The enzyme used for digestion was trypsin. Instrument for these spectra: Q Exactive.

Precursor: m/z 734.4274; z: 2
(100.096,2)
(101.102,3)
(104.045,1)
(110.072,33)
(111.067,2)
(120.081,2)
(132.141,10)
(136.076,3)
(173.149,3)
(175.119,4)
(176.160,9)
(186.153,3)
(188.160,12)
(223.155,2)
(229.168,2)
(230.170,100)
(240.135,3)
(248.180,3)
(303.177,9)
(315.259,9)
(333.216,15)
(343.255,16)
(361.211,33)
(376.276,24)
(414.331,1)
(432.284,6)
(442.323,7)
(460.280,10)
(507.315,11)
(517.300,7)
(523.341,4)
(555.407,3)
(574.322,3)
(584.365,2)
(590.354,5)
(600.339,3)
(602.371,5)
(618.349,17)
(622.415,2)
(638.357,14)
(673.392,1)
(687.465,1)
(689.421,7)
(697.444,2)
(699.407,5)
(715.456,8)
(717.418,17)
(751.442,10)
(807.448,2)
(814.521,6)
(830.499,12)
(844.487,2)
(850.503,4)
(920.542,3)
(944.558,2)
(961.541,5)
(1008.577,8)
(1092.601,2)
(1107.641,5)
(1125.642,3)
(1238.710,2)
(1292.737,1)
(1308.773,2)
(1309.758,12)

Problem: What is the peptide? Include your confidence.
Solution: [TMT6plex]-MVGTVIMMK[TMT6plex]
How sure: 0.99

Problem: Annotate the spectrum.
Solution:
376.276  y1
507.315  y2
638.357  y3
751.442  y4
850.503  y5
1008.577  y7
1107.641  y8
361.211  b1
460.280  b2
517.300  b3
618.349  b4
717.418  b5
830.499  b6
961.541  b7
600.339  b4-H2O
699.407  b5-H2O
333.216  a1
432.284  a2
590.354  a4
689.421  a5
230.170  tag ion

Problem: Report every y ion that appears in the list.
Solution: y1, y2, y3, y4, y5, y7 and y8.

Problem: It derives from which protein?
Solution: Visinin-like protein 1 (VSNL1, P62760), residues 131 to 139.

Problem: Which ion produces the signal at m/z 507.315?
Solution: m/z 507.315 is assigned as y2, that is, the last 2 residues (MK), charge 1+.

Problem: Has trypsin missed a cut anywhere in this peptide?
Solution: It has none.